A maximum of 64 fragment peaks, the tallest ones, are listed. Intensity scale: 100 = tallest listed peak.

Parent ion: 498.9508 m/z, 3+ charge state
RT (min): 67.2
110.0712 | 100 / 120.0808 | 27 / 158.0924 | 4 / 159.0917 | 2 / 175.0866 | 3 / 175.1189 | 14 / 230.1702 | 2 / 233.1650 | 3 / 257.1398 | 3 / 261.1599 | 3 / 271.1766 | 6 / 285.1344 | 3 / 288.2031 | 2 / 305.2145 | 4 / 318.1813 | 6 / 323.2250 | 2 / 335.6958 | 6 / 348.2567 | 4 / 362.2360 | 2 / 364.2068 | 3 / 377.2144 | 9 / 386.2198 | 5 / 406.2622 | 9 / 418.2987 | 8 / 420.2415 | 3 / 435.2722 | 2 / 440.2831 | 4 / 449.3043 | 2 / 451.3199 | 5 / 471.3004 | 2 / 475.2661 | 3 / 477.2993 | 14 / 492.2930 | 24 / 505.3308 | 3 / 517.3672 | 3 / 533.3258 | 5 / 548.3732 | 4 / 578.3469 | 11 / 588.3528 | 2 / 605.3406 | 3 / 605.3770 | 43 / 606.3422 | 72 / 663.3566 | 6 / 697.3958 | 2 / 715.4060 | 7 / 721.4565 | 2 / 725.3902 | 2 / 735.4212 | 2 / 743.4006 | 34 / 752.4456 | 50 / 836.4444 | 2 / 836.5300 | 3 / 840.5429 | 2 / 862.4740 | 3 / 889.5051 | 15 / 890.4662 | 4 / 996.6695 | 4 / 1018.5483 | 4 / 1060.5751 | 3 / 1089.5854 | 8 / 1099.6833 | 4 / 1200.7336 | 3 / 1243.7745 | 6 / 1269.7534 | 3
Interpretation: [+304.2071]-TAEHFLGFLR (prob. 99%)
Modified residues: a TMTpro tag on the N-terminus
Formula: C64[13C]7H108N16[15N]2O17
Monoisotopic mass: 1493.8315 Da
Error: -0.6 ppm
Bond coverage: 9 of 9
Organism: Rattus norvegicus
Order taken from the database: none
Peak annotations: imm(H) 110.07 | b3 606.34 | y6 752.45 | y5 605.38 | b4 743.40 | imm(F) 120.08 | y4 492.29 | y7 889.51 | b2 477.30 | y1 175.12 | a3 578.35 | b1 406.26 | y9 1089.59 | a4 715.41 | FLG internal 318.18 | y2-NH3 271.18 | b5 890.47 | tag ion 305.21 | y8 1018.55 | y1-NH3 158.09 | FL-CO internal 233.17 | HF-CO internal 257.14 | HF internal 285.13 | b7 1060.58 | y4-NH3 475.27 | a5 862.47 | FL internal 261.16 | y5-NH3 588.35 | a2 449.30 | y6-NH3 735.42 | y3 435.27 | b4-H2O 725.39 | y2 288.20

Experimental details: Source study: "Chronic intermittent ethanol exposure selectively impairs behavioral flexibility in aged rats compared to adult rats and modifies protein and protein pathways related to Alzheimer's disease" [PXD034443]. The sample originates from Rattus norvegicus. Digestion of the proteins employed trypsin. What were the spectra measured on? Q Exactive HF.